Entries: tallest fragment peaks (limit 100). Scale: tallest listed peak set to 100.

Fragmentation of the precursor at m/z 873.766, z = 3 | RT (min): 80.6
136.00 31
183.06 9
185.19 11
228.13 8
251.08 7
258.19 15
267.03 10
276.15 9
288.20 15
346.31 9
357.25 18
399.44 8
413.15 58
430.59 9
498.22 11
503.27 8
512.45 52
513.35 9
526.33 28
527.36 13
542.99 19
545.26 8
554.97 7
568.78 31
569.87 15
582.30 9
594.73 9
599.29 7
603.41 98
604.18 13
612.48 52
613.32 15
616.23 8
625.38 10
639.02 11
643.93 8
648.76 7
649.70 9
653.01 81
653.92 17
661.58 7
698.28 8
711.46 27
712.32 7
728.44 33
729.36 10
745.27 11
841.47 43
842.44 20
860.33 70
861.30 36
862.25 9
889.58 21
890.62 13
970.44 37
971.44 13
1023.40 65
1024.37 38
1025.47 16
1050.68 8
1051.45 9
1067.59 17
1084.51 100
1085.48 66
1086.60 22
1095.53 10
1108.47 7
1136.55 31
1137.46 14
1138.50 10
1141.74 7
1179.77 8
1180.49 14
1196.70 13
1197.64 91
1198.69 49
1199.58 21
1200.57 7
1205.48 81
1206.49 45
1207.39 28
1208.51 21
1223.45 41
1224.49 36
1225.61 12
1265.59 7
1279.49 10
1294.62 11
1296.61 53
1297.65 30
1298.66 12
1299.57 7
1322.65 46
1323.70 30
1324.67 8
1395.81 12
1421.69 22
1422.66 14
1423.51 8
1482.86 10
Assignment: NEAVLEWDQLPVDVQNGFIRNY
Chance of being right: 0.40
Observed mass: 2618.276 Da
Interpreted peaks:
imm Y 136.00
b11(2+) 648.76
b12(2+) 698.28
y12(2+) 711.46
y15(2+) 889.58
b19(2+) 1084.51
y20-18(2+) 1179.77
b10-18 1180.49
y12 1421.69
y12 isotope 1422.66

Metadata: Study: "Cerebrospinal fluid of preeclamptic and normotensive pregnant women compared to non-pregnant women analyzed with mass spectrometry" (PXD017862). Biological source: Homo sapiens. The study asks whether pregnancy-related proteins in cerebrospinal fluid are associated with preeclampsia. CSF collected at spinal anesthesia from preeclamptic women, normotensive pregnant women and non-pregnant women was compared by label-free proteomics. CSF (1 mL) taken before anesthetic administration, centrifuged within one hour, stored at -80 °C; label-free LC-MS/MS on an Orbitrap Fusion Lumos. Sample conditions: material: cerebrospinal fluid; clinical group: non-pregnant. The protease here was trypsin. The spectra come from Orbitrap Fusion Lumos, and fragmentation was by HCD. The fragment scans are low resolution (about ±0.5 m/z).